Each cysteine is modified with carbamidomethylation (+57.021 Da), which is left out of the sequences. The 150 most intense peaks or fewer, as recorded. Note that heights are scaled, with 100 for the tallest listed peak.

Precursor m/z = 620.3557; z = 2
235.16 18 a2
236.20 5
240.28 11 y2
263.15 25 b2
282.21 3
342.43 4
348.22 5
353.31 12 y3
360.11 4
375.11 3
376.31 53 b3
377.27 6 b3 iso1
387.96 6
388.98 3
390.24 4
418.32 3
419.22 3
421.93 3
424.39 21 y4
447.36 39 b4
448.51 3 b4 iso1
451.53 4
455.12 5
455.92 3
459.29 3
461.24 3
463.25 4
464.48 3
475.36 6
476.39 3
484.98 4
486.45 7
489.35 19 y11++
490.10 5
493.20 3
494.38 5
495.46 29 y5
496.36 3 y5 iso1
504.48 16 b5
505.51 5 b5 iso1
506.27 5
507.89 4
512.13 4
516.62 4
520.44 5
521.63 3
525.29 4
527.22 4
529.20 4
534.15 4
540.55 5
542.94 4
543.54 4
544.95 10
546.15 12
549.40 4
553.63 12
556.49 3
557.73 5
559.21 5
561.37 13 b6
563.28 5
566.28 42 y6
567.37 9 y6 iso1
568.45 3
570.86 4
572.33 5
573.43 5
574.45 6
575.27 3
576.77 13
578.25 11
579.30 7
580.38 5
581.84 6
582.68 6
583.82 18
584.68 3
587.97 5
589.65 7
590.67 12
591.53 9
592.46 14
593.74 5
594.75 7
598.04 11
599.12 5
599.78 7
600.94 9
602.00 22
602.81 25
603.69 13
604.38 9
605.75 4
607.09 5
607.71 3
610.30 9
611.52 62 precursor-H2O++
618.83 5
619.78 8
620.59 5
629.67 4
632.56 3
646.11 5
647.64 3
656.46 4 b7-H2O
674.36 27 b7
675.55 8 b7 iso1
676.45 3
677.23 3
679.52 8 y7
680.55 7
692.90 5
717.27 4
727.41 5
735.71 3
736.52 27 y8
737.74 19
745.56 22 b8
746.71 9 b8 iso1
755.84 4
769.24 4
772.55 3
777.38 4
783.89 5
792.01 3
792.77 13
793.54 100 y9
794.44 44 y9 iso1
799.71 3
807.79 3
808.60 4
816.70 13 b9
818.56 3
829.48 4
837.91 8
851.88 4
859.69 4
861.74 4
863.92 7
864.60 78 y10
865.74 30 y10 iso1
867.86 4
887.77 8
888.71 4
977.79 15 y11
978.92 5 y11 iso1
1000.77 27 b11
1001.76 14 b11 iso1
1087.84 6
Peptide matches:
- DFLAGGIAAAISK(+6.02) - 0.99
Calculated mass: 1238.6966 Da; Precursor mass error: +0.2 ppm; Cleavages seen: 10 of 12; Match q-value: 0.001; Residues the ladder does not order: D1-F2, S12-K13

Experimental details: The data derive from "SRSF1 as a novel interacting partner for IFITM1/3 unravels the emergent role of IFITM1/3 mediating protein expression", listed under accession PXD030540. The sample was prepared from Homo sapiens. Sample details: strain: SiHa; material: cell lysate streptavidin pull-down eluate; time: 24 h after transfection; extract: streptavidin affinity purification; silac mix: SBP-IFITM1 pull-down vs SBP-empty vector pull-down. Proteolysis: trypsin. Fragmentation by CID; spectra measured on LTQ Orbitrap Elite. Fragments were measured at unit resolution, so match them within 0.5 m/z.